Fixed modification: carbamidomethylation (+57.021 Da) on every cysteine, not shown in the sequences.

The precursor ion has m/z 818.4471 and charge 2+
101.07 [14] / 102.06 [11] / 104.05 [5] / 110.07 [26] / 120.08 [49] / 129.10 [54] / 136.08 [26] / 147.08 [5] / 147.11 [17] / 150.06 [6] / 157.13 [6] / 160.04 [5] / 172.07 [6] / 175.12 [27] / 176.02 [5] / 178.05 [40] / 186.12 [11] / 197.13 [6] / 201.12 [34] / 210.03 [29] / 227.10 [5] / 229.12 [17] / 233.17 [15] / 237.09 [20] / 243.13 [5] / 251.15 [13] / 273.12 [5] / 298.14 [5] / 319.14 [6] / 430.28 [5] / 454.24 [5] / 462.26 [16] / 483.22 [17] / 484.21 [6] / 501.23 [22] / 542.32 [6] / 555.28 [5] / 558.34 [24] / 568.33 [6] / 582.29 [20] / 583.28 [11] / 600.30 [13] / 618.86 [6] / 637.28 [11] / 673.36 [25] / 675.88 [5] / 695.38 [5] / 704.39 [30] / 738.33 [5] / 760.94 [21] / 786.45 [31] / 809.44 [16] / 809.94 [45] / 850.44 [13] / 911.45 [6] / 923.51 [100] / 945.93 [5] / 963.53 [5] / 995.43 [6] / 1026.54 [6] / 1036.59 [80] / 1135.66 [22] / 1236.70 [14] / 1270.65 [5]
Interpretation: DLGNTVIHLDQALAR
Confidence: very high
Mods: none; Chemical formula: C70H118N22O23; Monoisotopic mass: 1634.8740 Da; Precursor error: +3.4 ppm; From protein: Pericentriolar material 1 protein (PCM1, Q15154); Organism: Homo sapiens; Stretches of unproven order: A12-A14
Interpreted peaks:
* 175.12 = y1
* 430.28 = y4
* 558.34 = y5
* 673.36 = y6
* 786.45 = y7
* 923.51 = y8
* 462.26 = y8^2
* 1036.59 = y9
* 1135.66 = y10
* 568.33 = y10^2
* 1236.70 = y11
* 618.86 = y11^2
* 675.88 = y12^2
* 704.39 = y13^2
* 760.94 = y14^2
* 229.12 = b2
* 501.23 = b5
* 600.30 = b6
* 850.44 = b8
* 963.53 = b9
* 483.22 = b5-H2O
* 484.21 = b5-NH3
* 582.29 = b6-H2O
* 583.28 = b6-NH3
* 695.38 = b7-H2O
* 201.12 = a2
* 809.44 = precursor-H2O^2
* 809.94 = precursor-NH3^2
* 172.07 = int. GN
* 251.15 = int. IH
* 273.12 = int. GNT
* 101.07 = Imm-Q
* 110.07 = Imm-H

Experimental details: Organism: Homo sapiens. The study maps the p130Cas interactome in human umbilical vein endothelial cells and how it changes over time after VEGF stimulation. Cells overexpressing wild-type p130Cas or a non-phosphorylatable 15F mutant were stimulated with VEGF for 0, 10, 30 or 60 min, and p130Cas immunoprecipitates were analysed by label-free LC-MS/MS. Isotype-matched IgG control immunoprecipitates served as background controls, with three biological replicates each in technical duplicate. Sample details: strain: HUVEC; material: endothelial cell lysate immunoprecipitate; treatment: VEGF; time: 60 min; extract: control IP (mouse IgG); method: nanoLC-MS/MS Q Exactive, label-free DDA. Fragmentation used: HCD.